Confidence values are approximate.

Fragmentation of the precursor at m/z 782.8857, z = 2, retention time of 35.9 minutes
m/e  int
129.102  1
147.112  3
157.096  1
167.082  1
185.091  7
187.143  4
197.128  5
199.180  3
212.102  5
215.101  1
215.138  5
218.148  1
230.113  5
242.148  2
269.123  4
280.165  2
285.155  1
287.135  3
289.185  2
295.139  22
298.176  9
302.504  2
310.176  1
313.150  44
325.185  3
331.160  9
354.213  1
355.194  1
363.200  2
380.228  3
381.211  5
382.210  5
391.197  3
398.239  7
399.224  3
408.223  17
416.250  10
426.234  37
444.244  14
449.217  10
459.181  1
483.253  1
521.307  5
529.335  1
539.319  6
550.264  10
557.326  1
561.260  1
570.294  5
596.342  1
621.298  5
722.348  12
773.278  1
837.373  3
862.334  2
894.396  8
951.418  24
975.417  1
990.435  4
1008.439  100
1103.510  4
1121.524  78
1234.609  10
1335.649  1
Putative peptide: GATTIIGGGDTATC[Carbamidomethyl]AAK - 99%
Modified residues: carbamidomethylation on C14
Molecular formula: C63H109N19O25S
Calculated monoisotopic mass: 1563.7563 Da
Explained intensity: 77%
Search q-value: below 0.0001
Source protein: Phosphoglycerate kinase (A0A7M7LML8)
Location: 417-433
Precursor neutral mass: 1563.757 Da
Order not shown by the fragments: G1-T3
Annotation: {"129.102": "y1-H2O", "147.112": "y1", "187.143": "int. TI-CO", "197.128": "int. TI-H2O", "212.102": "b3-H2O", "215.138": "int. TI", "218.148": "y2", "230.113": "b3", "285.155": "int. IGGG", "289.185": "y3", "313.150": "b4-H2O", "331.160": "b4", "416.250": "a5", "426.234": "b5-H2O", "444.244": "b5", "449.217": "y4", "529.335": "a6", "539.319": "b6-H2O", "550.264": "y5", "557.326": "b6", "561.260": "y12²⁺", "596.342": "b7-H2O", "621.298": "y6", "722.348": "y7", "837.373": "y8", "894.396": "y9", "951.418": "y10", "990.435": "y11-H2O", "1008.439": "y11", "1103.510": "y12-H2O", "1121.524": "y12", "1234.609": "y13", "1335.649": "y14"}

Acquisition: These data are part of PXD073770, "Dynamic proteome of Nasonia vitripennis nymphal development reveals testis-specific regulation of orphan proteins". Organism of origin: Nasonia vitripennis. Digestion of the proteins employed trypsin. Acquisition was done on Q Exactive HF.